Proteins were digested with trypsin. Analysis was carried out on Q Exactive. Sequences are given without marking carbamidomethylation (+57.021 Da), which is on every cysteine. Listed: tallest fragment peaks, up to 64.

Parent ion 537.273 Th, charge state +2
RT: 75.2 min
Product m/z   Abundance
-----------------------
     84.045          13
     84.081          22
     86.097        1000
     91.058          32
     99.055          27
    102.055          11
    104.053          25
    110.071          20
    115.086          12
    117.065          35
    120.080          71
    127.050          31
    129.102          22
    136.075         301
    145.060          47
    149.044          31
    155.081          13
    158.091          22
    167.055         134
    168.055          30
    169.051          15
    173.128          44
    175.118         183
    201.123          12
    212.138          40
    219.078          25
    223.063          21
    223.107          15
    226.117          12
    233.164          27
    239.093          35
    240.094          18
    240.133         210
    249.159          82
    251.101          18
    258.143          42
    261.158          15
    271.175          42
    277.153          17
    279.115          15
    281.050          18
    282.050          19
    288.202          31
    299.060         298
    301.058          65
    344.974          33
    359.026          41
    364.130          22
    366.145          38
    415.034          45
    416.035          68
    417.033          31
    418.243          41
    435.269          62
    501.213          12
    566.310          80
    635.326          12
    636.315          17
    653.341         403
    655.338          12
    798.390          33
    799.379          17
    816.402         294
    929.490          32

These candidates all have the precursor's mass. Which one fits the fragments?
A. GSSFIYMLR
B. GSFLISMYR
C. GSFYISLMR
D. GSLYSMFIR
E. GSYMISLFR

Option D, GSLYSMFIR. b and y ions matched: 4 for A, 3 for B, 3 for C, 9 for D and 4 for E.

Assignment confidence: 99%
What each peak is:
* 86.097 = immonium L/I
* 104.053 = immonium M
* 117.065 = a_2
* 120.080 = immonium F
* 127.050 = b_2-H2O
* 136.075 = immonium Y
* 145.060 = b_2
* 158.091 = y_1-NH3
* 173.128 = int SL-CO
* 175.118 = y_1
* 201.123 = int SL
* 219.078 = int SM
* 223.107 = int YS-CO
* 233.164 = int FI-CO
* 240.133 = b_3-H2O
* 249.159 = int LY-CO
* 251.101 = int YS
* 258.143 = b_3
* 261.158 = int FI
* 271.175 = y_2-NH3
* 277.153 = int LY
* 279.115 = int MF
* 288.202 = y_2
* 366.145 = int SMF
* 418.243 = y_3-NH3
* 435.269 = y_3
* 566.310 = y_4
* 635.326 = y_5-H2O
* 636.315 = y_5-NH3
* 653.341 = y_5
* 798.390 = y_6-H2O
* 799.379 = y_6-NH3
* 816.402 = y_6
* 929.490 = y_7